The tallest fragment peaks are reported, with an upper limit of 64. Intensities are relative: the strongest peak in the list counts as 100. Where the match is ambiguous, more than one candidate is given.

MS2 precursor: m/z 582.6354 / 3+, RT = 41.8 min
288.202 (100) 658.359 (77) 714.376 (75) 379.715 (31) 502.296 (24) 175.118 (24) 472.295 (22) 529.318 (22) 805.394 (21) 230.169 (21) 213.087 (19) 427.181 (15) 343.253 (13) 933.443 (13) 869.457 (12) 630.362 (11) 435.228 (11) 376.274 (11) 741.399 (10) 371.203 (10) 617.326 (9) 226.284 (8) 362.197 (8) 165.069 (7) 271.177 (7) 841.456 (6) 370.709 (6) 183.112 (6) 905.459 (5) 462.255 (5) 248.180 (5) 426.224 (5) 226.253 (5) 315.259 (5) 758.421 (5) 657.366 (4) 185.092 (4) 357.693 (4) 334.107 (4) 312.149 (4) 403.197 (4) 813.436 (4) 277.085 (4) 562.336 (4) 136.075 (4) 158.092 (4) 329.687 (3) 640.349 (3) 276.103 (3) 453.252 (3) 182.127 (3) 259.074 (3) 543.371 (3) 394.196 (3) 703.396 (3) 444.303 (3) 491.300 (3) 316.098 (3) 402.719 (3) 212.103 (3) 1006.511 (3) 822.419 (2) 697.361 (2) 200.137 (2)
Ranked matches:
- (tmt)-IEGEM(ox)QVPDVDIR 0.99
Elemental formula: C71[13C]4H125N18[15N]O26S; Monoisotopic mass: 1744.8868 Da; Precursor mass error: -1.4 ppm; Matched intensity: 75%; Bonds covered: 11 of 12; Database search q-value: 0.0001; Protein: Neuroblast differentiation-associated protein AHNAK (AHNAK, Q09666); Protein positions: 1092-1104
Annotated peaks:
  175.12 y1
  288.20 y2
  502.30 y4
  617.33 y5
  714.38 y6
  357.69 y6(2+)
  813.44 y7
  343.25 b1
  472.30 b2
  529.32 b3
  658.36 b4
  805.39 b5
  933.44 b6
  158.09 y1-NH3
  271.18 y2-NH3
  462.26 y8-H2O(2+)
  640.35 b4-H2O
  741.40 b5-CH4SO
  869.46 b6-CH4SO
  315.26 a1
  444.30 a2
  630.36 a4
  905.46 a6
  185.09 internal PD-CO
  213.09 internal PD
  259.07 internal EM(ox)-H2O
  276.10 internal M(ox)Q
  277.09 internal EM(ox)
  316.10 internal GEM(ox)-H2O
  334.11 internal GEM(ox)
  427.18 internal PDVD
  230.17 tag ion

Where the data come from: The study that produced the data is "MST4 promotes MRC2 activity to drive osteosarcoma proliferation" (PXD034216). The sample was sourced from Homo sapiens. Conditions of this sample: strain: SaOS-2; material: osteosarcoma cells; tmt mix: MST4 overexpression and empty vector control, three replicates each. The protease here was trypsin. MS/MS on Orbitrap Fusion, fragmentation by HCD.